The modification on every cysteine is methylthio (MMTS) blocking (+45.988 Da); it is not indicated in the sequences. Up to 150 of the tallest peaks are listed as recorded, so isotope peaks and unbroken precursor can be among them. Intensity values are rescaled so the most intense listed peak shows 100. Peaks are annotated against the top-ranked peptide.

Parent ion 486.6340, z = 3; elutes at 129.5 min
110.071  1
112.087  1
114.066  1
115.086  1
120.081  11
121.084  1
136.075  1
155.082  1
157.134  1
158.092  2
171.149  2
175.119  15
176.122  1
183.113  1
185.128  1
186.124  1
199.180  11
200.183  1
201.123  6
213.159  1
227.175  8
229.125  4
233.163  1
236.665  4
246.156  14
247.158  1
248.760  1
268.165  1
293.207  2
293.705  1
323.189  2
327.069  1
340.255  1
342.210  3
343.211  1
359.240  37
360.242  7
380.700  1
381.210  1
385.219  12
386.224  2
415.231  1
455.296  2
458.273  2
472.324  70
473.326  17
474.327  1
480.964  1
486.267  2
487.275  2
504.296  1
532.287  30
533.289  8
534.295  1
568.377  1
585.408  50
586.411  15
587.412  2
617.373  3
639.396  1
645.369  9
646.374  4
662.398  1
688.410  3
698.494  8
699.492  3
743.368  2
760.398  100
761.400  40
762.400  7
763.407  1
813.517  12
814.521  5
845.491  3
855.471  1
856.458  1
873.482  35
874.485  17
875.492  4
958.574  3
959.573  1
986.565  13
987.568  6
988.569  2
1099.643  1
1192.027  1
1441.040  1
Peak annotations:
mz,ion
175.119,y1
246.156,y2
359.240,y3
472.324,y4
236.665,y4++
585.408,y5
293.207,y5++
698.494,y6
813.517,y7
385.219,b3
532.287,b4
645.369,b5
323.189,b5++
760.398,b6
380.700,b6++
873.482,b7
986.565,b8
1099.643,b9
158.092,y1-NH3
342.210,y3-NH3
455.296,y4-NH3
568.377,y5-NH3
743.368,b6-NH3
855.471,b7-H2O
856.458,b7-NH3
504.296,a4
617.373,a5
845.491,a7
958.574,a8
157.134,int LA-CO
185.128,int LA
199.180,int IL-CO
227.175,int IL
112.087,imm. R-NH3
120.081,imm. F
121.084,imm. F 13C
176.122,y1 13C
200.183,int IL-CO 13C
247.158,y2 13C
293.705,y5++ 13C
343.211,y3-NH3 13C
360.242,y3 13C
386.224,b3 13C
473.326,y4 13C
474.327,y4 13C2
533.289,b4 13C
534.295,b4 13C2
586.411,y5 13C
587.412,y5 13C2
646.374,b5 13C
699.492,y6 13C
761.400,b6 13C
762.400,b6 13C2
763.407,b6 13C3
814.521,y7 13C
874.485,b7 13C
875.492,b7 13C2
959.573,a8 13C
987.568,b8 13C
988.569,b8 13C2
Shortlist:
* RLDFLDILLLAR 0.99
Molecular formula: C68H116N18O17 | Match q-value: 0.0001 | Neutral mass: 1456.880 Da

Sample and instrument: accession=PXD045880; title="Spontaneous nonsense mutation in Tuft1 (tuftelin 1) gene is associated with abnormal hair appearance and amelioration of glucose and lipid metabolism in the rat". The material is from Rattus norvegicus. Experimental condition: strain: BXH6 recombinant inbred; material: liver; genotype: Tuft1 nonsense mutant. The digest was prepared with trypsin. Run on Orbitrap Exploris 480, fragmented with HCD.